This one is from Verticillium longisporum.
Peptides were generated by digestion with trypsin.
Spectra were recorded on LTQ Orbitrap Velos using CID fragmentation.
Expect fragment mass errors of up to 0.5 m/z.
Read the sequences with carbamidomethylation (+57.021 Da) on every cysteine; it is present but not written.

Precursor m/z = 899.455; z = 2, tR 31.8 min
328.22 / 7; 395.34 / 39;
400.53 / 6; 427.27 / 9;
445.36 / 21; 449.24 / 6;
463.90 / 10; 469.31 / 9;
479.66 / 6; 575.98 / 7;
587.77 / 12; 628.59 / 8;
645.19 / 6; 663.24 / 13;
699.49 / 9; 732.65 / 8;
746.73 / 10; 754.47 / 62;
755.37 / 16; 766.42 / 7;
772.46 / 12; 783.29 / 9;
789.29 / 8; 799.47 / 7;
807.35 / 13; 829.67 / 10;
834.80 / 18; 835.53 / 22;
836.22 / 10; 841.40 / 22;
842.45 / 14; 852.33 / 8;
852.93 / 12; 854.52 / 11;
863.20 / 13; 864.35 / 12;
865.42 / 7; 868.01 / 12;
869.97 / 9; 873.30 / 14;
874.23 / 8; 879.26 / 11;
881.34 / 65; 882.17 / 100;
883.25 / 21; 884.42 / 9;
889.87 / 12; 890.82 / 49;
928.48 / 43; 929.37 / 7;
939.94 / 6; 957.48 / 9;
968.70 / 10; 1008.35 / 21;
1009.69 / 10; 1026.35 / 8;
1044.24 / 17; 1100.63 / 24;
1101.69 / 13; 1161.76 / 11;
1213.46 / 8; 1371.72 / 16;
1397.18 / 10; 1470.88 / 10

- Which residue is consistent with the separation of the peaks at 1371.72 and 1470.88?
  With a residue mass of 99.07, valine (V) matches the gap of 99.16.

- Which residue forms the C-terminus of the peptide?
  Lysine, K.

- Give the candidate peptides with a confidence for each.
  1. QAQVGTLTASSPPYSYK (99%)

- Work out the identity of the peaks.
  328.22  b(3)
427.27  b(4)
754.47  y(6)
755.37  y(6) 13C
799.47  b(8)
835.53  y(16)²⁺
841.40  y(7)
842.45  y(7) 13C
890.82  precursor-H2O²⁺
928.48  y(8)
929.37  y(8) 13C
957.48  b(10)
1100.63  y(10)
1101.69  y(10) 13C
1371.72  y(13)
1470.88  y(14)

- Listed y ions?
  y6, y7, y8, y10, y13, y14 and y16.

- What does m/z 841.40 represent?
  m/z 841.40 = y(7); the last 7 residues (SPPYSYK), charge 1+.